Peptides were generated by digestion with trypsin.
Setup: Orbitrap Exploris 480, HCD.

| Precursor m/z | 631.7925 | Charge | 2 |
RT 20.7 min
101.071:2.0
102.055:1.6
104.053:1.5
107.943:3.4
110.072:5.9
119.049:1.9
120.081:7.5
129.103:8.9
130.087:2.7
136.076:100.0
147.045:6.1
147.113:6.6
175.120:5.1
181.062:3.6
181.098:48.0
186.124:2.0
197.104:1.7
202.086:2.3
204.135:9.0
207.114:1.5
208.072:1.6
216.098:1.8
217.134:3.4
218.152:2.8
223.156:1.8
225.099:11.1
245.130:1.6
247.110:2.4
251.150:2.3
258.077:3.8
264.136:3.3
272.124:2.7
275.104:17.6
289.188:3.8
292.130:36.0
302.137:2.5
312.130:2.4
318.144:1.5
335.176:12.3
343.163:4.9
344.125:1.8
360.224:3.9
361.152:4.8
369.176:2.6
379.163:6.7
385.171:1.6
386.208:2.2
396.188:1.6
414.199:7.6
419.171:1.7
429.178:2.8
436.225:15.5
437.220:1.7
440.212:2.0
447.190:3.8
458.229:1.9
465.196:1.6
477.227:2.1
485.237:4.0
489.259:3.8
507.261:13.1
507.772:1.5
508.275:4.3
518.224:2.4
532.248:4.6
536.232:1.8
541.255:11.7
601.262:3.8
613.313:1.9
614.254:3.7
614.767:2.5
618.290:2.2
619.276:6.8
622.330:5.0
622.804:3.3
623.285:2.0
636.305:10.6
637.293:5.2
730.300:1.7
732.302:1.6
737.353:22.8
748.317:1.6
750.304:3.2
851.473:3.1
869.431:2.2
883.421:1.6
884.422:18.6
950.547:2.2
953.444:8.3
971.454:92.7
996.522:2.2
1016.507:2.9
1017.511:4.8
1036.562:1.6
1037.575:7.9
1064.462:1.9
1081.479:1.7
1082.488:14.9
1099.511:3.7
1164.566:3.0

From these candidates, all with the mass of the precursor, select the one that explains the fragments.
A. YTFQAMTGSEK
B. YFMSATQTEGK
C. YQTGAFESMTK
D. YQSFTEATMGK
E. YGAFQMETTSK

The answer is YQSFTEATMGK, option D. b and y ions that find a matching peak: 2 for A, 3 for B, 4 for C, 13 for D and 4 for E.

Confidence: confident, 99%
Peak annotations: 147.113: y1, 204.135: y2, 335.176: y3, 436.225: y4, 507.261: y5, 636.305: y6, 737.353: y7, 369.176: y7++, 884.422: y8, 971.454: y9, 1099.511: y10, 292.130: b2, 379.163: b3, 129.103: y1-H2O, 130.087: y1-NH3, 186.124: y2-H2O, 245.130: y5-H2O++, 618.290: y6-H2O, 619.276: y6-NH3, 953.444: y9-H2O, 477.227: y9-H2O++, 1082.488: y10-NH3, 541.255: y10-H2O++, 275.104: b2-NH3, 361.152: b3-H2O, 264.136: a2, 623.285: p-NH3++, 216.098: internal QS, 302.137: internal TEA, 465.196: internal SFTE, 101.071: immonium Q, 102.055: immonium E, 104.053: immonium M, 120.081: immonium F, 136.076: immonium Y